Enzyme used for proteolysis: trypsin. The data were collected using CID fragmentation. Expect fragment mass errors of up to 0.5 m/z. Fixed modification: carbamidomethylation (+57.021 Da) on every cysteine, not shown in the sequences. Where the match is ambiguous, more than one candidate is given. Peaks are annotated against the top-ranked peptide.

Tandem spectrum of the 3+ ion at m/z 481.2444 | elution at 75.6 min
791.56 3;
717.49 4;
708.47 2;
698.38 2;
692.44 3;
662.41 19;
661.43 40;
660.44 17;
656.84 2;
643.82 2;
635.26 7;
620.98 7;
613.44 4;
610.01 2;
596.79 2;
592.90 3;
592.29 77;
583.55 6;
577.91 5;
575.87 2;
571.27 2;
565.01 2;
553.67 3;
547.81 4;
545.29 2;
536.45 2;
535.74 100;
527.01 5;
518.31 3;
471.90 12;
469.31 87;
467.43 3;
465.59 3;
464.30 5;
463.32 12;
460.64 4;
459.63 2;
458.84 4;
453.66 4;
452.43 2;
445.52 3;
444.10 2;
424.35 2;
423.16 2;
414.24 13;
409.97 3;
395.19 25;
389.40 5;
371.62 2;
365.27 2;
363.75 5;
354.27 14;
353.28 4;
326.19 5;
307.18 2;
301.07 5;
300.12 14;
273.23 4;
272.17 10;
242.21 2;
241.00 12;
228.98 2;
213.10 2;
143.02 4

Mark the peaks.
mz,ion
613.44,y5
363.75,y6^2+
414.24,y7^2+
535.74,y9^2+
592.29,y10^2+
395.19,y10^3+
656.84,y11^2+
241.00,b2-H2O
354.27,b3-H2O
469.31,y8-H2O^2+ or b4-H2O

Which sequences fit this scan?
{"EELDQTLTDLHK": "firm"}

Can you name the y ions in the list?
y5, y6, y7, y9, y10 and y11.